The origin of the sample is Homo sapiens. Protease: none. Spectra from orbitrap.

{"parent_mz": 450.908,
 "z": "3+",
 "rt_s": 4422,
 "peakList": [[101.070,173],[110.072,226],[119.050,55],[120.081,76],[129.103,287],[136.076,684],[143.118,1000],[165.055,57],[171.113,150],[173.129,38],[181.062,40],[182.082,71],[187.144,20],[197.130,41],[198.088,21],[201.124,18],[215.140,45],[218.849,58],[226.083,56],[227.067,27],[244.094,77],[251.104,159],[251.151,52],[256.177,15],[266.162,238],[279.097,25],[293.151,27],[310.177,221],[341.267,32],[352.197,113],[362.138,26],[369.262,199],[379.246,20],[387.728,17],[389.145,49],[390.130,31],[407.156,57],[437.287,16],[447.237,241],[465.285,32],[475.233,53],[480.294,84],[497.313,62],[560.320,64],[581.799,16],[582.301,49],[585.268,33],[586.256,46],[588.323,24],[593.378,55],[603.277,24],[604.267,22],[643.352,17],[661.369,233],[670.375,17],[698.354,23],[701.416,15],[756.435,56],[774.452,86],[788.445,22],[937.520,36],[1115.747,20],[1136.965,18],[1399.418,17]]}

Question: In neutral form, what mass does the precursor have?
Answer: The expression (m/z − 1.00728) × 3 evaluates to 1349.702 Da.

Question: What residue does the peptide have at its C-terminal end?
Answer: The residue is tyrosine (Y).

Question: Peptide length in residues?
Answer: Residues: 11.

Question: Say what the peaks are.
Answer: 101.07: immonium Q; 110.07: immonium H; 136.08: immonium Y; 143.12: a2; 171.11: b2; 182.08: y1; 187.14: int(LT-CO); 197.13: int(LT-H2O); 215.14: int(LT); 244.09: int(QD); 251.10: int(DY-CO); 251.15: int(IH); 266.16: int(HK); 279.10: int(DY); 293.15: y2-NH3; 310.18: y2; 352.20: int(TIH); 379.25: int(IHK); 387.73: y6++; 407.16: int(QDY); 447.24: y3; 465.29: int(LTIH); 480.29: int(TIHK); 560.32: y4; 581.80: y9-H2O++; 643.35: y5-H2O; 661.37: y5; 756.44: y6-H2O; 774.45: y6; 937.52: y7

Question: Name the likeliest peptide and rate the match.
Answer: {"GLQDYLTIHKY": 0.99}

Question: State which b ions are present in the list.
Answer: b2.